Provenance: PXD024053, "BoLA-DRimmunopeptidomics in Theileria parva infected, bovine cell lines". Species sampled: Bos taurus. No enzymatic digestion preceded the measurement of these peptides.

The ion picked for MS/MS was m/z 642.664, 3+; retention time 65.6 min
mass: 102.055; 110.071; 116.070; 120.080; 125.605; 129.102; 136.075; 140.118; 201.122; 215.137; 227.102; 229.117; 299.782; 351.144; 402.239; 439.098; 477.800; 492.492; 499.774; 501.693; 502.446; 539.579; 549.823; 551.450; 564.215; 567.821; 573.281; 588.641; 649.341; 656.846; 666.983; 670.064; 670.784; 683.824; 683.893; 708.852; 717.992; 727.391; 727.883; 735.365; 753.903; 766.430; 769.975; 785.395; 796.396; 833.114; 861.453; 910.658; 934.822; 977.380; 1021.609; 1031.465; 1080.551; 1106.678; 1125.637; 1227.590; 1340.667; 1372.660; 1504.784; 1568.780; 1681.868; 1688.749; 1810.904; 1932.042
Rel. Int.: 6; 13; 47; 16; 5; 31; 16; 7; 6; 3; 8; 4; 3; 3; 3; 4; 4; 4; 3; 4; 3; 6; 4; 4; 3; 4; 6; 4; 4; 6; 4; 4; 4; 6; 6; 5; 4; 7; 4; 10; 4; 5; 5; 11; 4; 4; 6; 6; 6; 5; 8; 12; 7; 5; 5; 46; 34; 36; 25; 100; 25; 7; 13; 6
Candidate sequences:
  VPHYRQALDM[+15.9949]ILDLEP, probability 90%
Chemical formula: C86H136N22O26S
Theoretical neutral mass: 1924.9717 Da
Share of listed intensity explained: 52%
Residues the ladder does not order: V1-D9, L12-D13
Peak labels: 102.055 imm(E) | 110.071 imm(H) | 116.070 y1 | 136.075 imm(Y) | 201.122 int LD-CO | 227.102 y2-H2O | 229.117 int LD | 1080.551 b9 | 1227.590 b10 | 1340.667 b11 | 1504.784 b13-CH4SO | 1568.780 b13 | 1681.868 b14 | 1810.904 b15